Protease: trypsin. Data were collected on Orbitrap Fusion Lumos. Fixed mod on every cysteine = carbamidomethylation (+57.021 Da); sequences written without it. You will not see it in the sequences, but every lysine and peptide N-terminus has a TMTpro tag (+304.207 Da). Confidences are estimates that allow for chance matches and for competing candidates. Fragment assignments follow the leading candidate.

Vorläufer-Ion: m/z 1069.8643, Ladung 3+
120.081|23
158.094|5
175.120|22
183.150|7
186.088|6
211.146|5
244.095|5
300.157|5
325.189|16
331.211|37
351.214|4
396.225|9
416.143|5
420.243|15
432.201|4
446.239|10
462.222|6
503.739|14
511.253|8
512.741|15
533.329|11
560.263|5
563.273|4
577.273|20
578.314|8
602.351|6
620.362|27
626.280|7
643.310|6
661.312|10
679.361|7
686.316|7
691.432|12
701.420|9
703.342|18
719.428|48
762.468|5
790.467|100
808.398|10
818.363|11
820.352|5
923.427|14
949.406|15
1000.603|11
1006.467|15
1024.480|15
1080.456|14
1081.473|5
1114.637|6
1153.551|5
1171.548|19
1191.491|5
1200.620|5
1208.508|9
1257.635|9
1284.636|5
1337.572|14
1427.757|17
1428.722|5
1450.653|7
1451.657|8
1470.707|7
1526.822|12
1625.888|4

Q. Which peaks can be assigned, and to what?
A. 175.120 [y1]; 331.211 [y3]; 446.239 [y4]; 703.342 [y6]; 818.363 [y7]; 949.406 [y8]; 1080.456 [y9]; 1208.508 [y10]; 1450.653 [y12]; 420.243 [b1]; 533.329 [b2]; 620.362 [b3]; 719.428 [b4]; 790.467 [b5]; 1000.603 [b7]; 1114.637 [b8]; 158.094 [y1-NH3]; 686.316 [y6-NH3]; 1191.491 [y10-NH3]; 602.351 [b3-H2O]; 701.420 [b4-H2O]; 691.432 [a4]; 762.468 [a5]; 183.150 [int. PL-CO]; 186.088 [int. NA]; 211.146 [int. PL]; 244.095 [int. DQ]; 325.189 [int. PLN]; 396.225 [int. APLN]; 416.143 [int. NADD]; 511.253 [int. PLNAD]; 626.280 [int. PLNADD]; 1451.657 [y12 iso1]

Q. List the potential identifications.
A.
1) DISVAPLNADDQTLLEQMMDQEDGVR, probability 0.90

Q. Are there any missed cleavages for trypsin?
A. No.